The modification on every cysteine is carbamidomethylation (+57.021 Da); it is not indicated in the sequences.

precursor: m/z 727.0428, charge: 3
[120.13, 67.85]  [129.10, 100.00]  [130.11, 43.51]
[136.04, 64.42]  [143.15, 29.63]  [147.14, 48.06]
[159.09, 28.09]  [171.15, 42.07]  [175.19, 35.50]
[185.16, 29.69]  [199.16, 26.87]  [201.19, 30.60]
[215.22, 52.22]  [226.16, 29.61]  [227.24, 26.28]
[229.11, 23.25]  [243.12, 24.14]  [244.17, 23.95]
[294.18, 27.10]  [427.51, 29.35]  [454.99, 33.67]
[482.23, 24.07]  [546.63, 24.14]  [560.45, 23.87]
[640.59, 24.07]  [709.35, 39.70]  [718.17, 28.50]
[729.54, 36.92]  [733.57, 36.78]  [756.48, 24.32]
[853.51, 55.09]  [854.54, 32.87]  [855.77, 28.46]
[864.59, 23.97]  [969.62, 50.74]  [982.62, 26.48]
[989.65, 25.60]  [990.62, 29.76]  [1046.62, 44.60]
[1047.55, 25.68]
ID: LEDLDKPGVDDEPQQVLLR
Reliability: very likely
Modified residues: none | Elemental formula: C94H155N25O34 | Calculated monoisotopic mass: 2178.1168 Da | Precursor mass error: -4.7 ppm | Explained intensity: 26% | Protein match: Regulator of nonsense transcripts 1-like (A0A913XIM2) | Precursor neutral mass: 2178.107 Da | Residues the ladder does not order: L1-E2, D3-K6, P7-D11, Q14-V16
Peak annotations: 175.19 y1, 201.19 y3^2+, 756.48 y6, 853.51 y7, 427.51 y7^2+, 982.62 y8, 733.57 y13^2+, 243.12 b2, 482.23 y4-H2O, 215.22 a2, 854.54 y7 13C

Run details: Biological source: Exaiptasia diaphana. Conditions of this sample: material: host tissue fraction (symbionts removed). The proteins underwent trypsin digestion. Spectra were acquired by HCD fragmentation; the instrument was Orbitrap Fusion Lumos. The fragment scans are low resolution (about ±0.5 m/z).